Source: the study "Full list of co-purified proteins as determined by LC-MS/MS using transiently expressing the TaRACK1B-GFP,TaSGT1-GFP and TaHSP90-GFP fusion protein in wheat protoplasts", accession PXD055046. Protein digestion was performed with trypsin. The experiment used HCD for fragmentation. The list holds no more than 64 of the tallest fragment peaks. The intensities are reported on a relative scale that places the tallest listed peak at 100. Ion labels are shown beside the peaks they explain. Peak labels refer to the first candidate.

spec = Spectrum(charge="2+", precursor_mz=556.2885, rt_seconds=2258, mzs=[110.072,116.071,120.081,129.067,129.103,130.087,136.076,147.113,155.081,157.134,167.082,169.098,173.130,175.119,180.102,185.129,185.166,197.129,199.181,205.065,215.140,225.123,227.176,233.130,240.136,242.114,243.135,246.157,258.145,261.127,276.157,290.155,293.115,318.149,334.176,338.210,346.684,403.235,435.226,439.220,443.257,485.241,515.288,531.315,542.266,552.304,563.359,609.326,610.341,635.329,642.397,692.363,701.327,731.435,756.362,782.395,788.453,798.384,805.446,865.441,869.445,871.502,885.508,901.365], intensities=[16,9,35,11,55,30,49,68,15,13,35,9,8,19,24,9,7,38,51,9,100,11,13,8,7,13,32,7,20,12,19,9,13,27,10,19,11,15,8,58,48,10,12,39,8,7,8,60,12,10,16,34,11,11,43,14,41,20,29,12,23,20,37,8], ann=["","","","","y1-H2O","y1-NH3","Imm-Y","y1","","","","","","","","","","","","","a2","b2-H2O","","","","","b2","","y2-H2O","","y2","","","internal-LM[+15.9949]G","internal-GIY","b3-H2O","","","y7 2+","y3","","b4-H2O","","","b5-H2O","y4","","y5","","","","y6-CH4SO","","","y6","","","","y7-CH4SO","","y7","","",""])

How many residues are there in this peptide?
Its length is 9 residues.

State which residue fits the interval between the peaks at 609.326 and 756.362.
Gap of 147.036 observed, consistent with residue mass 147.035 for methionine (M) with oxidation.

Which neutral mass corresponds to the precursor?
1110.562 Da, obtained as 2 × (m/z − 1.00728).

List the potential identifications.
1) ELLM[+15.9949]GIYEK	near certain, 99%

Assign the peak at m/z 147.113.
The identity of the m/z 147.113 peak is y1: the last residue (K), charge 1+.

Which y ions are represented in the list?
y1, y2, y3, y4, y5, y6 and y7.

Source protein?
RNA helicase (LOC123181200, A0A3B5ZSM5), residues 162 to 170; it is shared, with other genes numbering 8.